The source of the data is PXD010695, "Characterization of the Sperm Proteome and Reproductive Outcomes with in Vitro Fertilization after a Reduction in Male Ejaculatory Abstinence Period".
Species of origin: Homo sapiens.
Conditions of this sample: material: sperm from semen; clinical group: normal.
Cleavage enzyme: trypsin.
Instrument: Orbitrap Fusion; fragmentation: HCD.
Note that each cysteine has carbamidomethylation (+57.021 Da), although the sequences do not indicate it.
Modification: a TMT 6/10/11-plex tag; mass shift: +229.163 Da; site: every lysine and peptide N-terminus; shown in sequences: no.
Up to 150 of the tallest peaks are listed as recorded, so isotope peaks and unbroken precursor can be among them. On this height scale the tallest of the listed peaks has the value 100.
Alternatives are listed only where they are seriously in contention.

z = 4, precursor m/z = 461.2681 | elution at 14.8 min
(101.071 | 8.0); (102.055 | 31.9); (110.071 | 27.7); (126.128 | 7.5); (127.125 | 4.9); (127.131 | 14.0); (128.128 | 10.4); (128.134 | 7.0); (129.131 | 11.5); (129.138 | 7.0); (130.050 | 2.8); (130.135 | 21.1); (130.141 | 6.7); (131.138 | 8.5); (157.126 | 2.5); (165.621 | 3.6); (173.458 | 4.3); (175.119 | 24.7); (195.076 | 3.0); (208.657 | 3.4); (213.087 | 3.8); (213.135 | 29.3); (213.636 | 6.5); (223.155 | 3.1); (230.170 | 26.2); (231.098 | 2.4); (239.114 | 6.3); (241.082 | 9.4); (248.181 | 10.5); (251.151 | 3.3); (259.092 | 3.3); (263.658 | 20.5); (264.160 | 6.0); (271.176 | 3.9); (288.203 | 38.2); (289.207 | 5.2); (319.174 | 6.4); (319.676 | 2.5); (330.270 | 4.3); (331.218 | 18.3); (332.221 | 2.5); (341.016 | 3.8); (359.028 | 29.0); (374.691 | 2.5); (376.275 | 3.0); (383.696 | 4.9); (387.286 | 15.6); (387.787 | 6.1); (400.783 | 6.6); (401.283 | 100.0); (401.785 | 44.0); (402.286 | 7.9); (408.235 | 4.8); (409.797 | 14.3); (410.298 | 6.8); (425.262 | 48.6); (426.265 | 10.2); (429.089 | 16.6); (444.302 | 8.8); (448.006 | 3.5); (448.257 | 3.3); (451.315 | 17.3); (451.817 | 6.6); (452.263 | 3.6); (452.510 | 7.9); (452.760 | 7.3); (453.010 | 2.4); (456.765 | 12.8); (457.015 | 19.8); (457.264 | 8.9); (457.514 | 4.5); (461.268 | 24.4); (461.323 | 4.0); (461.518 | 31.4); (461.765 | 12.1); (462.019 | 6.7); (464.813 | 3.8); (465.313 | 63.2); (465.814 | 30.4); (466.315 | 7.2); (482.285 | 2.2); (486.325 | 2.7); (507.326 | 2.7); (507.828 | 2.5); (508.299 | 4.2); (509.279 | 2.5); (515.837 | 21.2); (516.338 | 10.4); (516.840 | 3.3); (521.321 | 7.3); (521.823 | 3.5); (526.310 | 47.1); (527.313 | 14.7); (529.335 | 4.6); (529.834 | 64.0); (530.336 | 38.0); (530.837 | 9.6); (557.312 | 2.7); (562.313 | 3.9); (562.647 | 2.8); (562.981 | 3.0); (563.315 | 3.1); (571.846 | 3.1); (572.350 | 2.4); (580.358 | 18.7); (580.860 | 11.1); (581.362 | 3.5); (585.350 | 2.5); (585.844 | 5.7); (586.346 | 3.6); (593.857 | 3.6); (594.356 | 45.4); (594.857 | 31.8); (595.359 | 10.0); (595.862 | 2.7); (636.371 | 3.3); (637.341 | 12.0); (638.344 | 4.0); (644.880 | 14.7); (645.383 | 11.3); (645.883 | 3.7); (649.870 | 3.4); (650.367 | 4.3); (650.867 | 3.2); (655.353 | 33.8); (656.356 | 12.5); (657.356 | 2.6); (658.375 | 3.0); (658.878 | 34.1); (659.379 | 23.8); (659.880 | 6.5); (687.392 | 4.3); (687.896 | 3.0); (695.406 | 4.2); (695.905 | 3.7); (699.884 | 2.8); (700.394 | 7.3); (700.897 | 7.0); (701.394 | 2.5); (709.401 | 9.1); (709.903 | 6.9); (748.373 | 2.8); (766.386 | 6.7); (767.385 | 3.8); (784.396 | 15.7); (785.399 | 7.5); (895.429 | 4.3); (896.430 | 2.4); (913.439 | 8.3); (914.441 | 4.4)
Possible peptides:
  TLKQEEETHIR (0.99)
PTMs: only the fixed ones
Theoretical neutral mass: 1841.0413 Da
Share of listed intensity explained: 79%
Protein: Platelet-activating factor acetylhydrolase (PLA2G7, Q13093)
Protein's organism: Homo sapiens
Residues the ladder does not order: none
Annotated peaks: [(101.071, "immonium Q"), (102.055, "immonium E"), (110.071, "immonium H"), (126.128, "reporter"), (127.125, "reporter"), (127.131, "reporter"), (128.128, "reporter"), (128.134, "reporter"), (129.131, "reporter"), (129.138, "reporter"), (130.135, "reporter"), (130.141, "reporter"), (131.138, "reporter"), (175.119, "y1"), (213.087, "int ET-H2O"), (213.135, "y3²⁺"), (213.636, "y3²⁺ 13C"), (223.155, "int HI-CO"), (230.170, "cleaved tag"), (231.098, "int ET"), (239.114, "int TH"), (241.082, "int EE-H2O"), (251.151, "int HI"), (259.092, "int EE"), (263.658, "y4²⁺"), (264.160, "y4²⁺ 13C"), (271.176, "y2-NH3"), (288.203, "y2"), (289.207, "y2 13C"), (319.174, "y5-H2O²⁺"), (319.676, "y5-H2O²⁺ 13C"), (331.218, "b1"), (332.221, "b1 13C"), (383.696, "y6-H2O²⁺"), (401.283, "b3²⁺"), (401.785, "b3²⁺ 13C"), (402.286, "b3²⁺ 13C2"), (408.235, "y3-NH3"), (425.262, "y3"), (426.265, "y3 13C"), (444.302, "b2"), (456.765, "precursor-H2O⁴⁺"), (457.015, "precursor-NH3⁴⁺"), (457.264, "precursor-NH3⁴⁺ 13C"), (457.514, "precursor-NH3⁴⁺ 13C2"), (461.268, "precursor⁴⁺"), (461.518, "precursor⁴⁺ 13C"), (461.765, "precursor⁴⁺ 13C2"), (462.019, "precursor⁴⁺ 13C3"), (465.313, "b4²⁺"), (465.814, "b4²⁺ 13C"), (466.315, "b4²⁺ 13C2"), (486.325, "int KQ"), (508.299, "y4-H2O"), (509.279, "y4-NH3"), (521.321, "b5-NH3²⁺"), (521.823, "b5-NH3²⁺ 13C"), (526.310, "y4"), (527.313, "y4 13C"), (529.834, "b5²⁺"), (530.336, "b5²⁺ 13C"), (530.837, "b5²⁺ 13C2"), (585.350, "b6-H2O²⁺"), (585.844, "b6-NH3²⁺"), (586.346, "b6-NH3²⁺ 13C"), (594.356, "b6²⁺"), (594.857, "b6²⁺ 13C"), (595.359, "b6²⁺ 13C2"), (595.862, "b6²⁺ 13C3"), (637.341, "y5-H2O"), (638.344, "y5-H2O 13C"), (649.870, "b7-H2O²⁺"), (650.367, "b7-NH3²⁺"), (650.867, "b7-NH3²⁺ 13C"), (655.353, "y5"), (656.356, "y5 13C"), (657.356, "y5 13C2"), (658.878, "b7²⁺"), (659.379, "b7²⁺ 13C"), (659.880, "b7²⁺ 13C2"), (699.884, "y9²⁺"), (700.394, "b8-H2O²⁺"), (700.897, "b8-H2O²⁺ 13C"), (701.394, "b8-H2O²⁺ 13C2"), (709.401, "b8²⁺"), (709.903, "b8²⁺ 13C"), (766.386, "y6-H2O"), (767.385, "y6-H2O 13C"), (784.396, "y6"), (785.399, "y6 13C"), (895.429, "y7-H2O"), (896.430, "y7-H2O 13C"), (913.439, "y7"), (914.441, "y7 13C")]